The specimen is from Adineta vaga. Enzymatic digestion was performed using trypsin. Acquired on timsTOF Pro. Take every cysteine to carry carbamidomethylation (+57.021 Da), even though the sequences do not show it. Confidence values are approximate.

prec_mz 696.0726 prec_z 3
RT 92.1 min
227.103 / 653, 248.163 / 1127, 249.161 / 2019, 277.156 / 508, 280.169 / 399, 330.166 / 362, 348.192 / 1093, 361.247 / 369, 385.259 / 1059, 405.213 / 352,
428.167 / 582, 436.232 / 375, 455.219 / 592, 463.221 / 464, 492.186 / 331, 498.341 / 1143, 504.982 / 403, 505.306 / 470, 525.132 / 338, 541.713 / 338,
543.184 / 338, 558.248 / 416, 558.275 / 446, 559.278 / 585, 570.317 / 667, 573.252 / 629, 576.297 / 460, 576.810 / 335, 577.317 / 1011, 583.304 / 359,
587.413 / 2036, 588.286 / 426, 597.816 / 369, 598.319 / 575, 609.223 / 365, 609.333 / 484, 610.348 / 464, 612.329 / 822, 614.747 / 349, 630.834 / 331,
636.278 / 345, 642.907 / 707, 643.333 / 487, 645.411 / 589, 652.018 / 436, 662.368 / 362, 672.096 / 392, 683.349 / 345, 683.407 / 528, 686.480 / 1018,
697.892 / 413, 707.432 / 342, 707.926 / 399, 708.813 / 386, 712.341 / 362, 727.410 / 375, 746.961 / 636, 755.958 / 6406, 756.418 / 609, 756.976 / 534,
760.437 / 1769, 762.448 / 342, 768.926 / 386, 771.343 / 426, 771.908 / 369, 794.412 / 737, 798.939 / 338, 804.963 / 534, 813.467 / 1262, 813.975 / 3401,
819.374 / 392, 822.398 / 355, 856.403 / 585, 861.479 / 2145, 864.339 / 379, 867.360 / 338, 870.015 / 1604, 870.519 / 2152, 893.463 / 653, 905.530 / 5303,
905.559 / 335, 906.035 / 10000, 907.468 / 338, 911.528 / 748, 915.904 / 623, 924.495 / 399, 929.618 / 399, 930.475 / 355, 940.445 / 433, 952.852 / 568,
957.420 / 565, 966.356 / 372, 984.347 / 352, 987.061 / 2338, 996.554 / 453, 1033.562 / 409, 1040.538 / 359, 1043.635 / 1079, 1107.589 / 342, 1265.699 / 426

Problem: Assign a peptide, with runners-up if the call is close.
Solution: LYALDPELKDELVLIITK, confident

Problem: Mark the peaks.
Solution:
248.163: y2+
249.161: a2+
277.156: b2+
348.192: b3+
361.247: y3+
463.221: int. YALD
576.297: b5+
587.413: y5+
642.907: y11++
686.480: y6+
707.432: y12++
746.961: y13-H2O++
755.958: y13++
804.963: y14-NH3++
813.467: y14++
870.015: y15++
870.519: y15++ 13C
905.530: y16++
906.035: y16++ 13C
911.528: b16-NH3++
987.061: y17++
1043.635: y9+

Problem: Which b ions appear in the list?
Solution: b2, b3 and b5.